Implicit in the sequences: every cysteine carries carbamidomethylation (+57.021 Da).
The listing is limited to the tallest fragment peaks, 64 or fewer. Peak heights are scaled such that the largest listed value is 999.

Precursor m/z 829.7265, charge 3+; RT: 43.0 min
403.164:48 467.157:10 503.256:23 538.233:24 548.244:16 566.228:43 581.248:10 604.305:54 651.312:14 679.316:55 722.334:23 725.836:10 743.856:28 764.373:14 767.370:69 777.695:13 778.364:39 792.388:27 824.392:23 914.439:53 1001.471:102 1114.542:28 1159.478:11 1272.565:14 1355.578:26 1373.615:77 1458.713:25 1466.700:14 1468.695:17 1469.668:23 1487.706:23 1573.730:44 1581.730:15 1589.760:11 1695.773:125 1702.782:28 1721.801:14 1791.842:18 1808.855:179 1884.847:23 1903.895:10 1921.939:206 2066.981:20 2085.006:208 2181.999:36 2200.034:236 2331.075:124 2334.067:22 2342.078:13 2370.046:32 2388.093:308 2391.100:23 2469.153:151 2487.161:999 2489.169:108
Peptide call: VGMDYLINDHNTLSFYTNQNK
Chance of being right: 0.99
Calculated mass: 2486.1536 Da
Mass error: +1.6 ppm
Matched intensity: 84%
Backbone bonds with an ion: 16 of 20
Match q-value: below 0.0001
Protein match: Outer membrane receptor for ferrienterochelin and colicins (SAMN05444388_103236, A0A1M5KW87)
Position in protein: 302-322
Precursor neutral mass: 2486.158 Da
Ion assignments:
* 403.164 = b4+
* 467.157 = int GMDY
* 503.256 = y4+
* 538.233 = a5+
* 566.228 = b5+
* 604.305 = y5+
* 679.316 = b6+
* 743.856 = b13++
* 767.370 = y6+
* 777.695 = y19+++
* 778.364 = b14-H2O++
* 792.388 = b7+
* 914.439 = y7+
* 1001.471 = y8+
* 1114.542 = y9+
* 1272.565 = b11+
* 1373.615 = b12+
* 1466.700 = y12+
* 1468.695 = b13-H2O+
* 1469.668 = b13-NH3+
* 1573.730 = b14+
* 1581.730 = y13+
* 1695.773 = y14+
* 1702.782 = b15-H2O+
* 1791.842 = y15-NH3+
* 1808.855 = y15+
* 1921.939 = y16+
* 2066.981 = y17-H2O+
* 2085.006 = y17+
* 2200.034 = y18+
* 2331.075 = y19+
* 2388.093 = y20+
* 2487.161 = p+

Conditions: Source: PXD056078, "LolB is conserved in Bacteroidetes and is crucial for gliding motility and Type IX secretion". Source species: Flavobacterium johnsoniae. Digestion was done with trypsin. Instrument = timsTOF Pro.